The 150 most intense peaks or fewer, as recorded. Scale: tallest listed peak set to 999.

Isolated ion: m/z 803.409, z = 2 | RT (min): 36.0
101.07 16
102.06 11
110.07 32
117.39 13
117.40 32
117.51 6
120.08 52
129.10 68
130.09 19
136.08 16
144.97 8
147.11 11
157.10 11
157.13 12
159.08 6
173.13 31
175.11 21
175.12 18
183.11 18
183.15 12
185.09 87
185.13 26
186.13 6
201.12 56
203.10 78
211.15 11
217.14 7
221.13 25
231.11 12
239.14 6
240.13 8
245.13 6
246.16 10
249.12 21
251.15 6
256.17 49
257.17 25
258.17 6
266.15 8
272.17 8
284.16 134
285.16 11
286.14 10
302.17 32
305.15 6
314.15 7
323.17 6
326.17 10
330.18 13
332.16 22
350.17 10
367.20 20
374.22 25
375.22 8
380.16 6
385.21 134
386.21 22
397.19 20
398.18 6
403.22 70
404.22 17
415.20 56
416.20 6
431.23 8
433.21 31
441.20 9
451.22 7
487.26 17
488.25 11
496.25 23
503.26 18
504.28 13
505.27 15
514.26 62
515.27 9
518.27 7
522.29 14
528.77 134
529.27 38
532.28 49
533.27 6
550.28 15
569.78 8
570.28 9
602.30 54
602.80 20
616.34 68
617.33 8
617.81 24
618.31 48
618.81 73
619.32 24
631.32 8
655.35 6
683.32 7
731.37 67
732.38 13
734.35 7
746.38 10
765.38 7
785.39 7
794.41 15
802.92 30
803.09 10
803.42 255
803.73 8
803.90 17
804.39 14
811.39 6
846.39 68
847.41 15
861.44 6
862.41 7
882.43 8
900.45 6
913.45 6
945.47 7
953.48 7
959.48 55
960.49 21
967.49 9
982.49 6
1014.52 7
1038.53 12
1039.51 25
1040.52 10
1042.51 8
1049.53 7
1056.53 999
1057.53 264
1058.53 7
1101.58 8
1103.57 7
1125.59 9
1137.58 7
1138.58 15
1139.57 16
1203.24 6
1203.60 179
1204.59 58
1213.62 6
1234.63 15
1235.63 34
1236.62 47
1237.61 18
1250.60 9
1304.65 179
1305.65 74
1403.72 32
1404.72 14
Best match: TTVTFPLDDLEQAR
Confidence: 0.99
Could also be: none
Monoisotopic mass: 1604.8046 Da
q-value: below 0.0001
Protein's organism: Akkermansia muciniphila
Neutral mass: 1604.803 Da
Order taken from the database: none
Assigned peaks:
| m/z | ion |
|---|---|
| 175.12 | y1 +R |
| 246.16 | y2 +A |
| 374.22 | y3 +Q |
| 503.26 | y4 +E |
| 616.34 | y5 +L |
| 731.37 | y6 +D |
| 846.39 | y7 +D |
| 959.48 | y8 +L |
| 1056.53 | y9 +P |
| 528.77 | y9++ |
| 1203.60 | y10 +F |
| 602.30 | y10++ |
| 1304.65 | y11 +T |
| 1403.72 | y12 +V |
| 203.10 | b2 +TT |
| 302.17 | b3 +V |
| 403.22 | b4 +T |
| 550.28 | b5 +F |
| 1103.57 | b10 |
| 1038.53 | y9-H2O |
| 1039.51 | y9-NH3 |
| 185.09 | b2-H2O |
| 284.16 | b3-H2O |
| 385.21 | b4-H2O |
| 532.28 | b5-H2O |
| 175.11 | a2 |
| 375.22 | a4 |
| 522.29 | a5 |
| 794.41 | p-H2O++ |
| 173.13 | internal-TV-CO |
| 183.11 | internal-TV-H2O |
| 183.15 | internal-PL-CO |
| 201.12 | internal-TV |
| 211.15 | internal-PL |
| 217.14 | internal-FP-CO |
| 221.13 | internal-TF-CO |
| 231.11 | internal-TF-H2O |
| 245.13 | internal-FP |
| 249.12 | internal-TF |
| 326.17 | internal-PLD |
| 441.20 | internal-PLDD |
| 683.32 | internal-PLDDLE |
| 101.07 | imm. Q |
| 102.06 | imm. E |
| 120.08 | imm. F |
| 285.16 | b3-H2O M+1 |
| 386.21 | b4-H2O M+1 |
| 404.22 | b4 M+1 |
| 529.27 | y9++ M+1 |
| 602.80 | y10++ M+1 |
| 960.49 | y8 M+1 |
| 1057.53 | y9 M+1 |
| 1058.53 | y9 M+2 |
| 1204.59 | y10 M+1 |
| 1305.65 | y11 M+1 |
| 1404.72 | y12 M+1 |

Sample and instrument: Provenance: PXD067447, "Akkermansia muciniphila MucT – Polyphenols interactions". Taxonomy: Akkermansia muciniphila ATCC BAA-835. enzyme=trypsin. Tandem mass spectra were obtained on Orbitrap Exploris 480 by means of HCD fragmentation.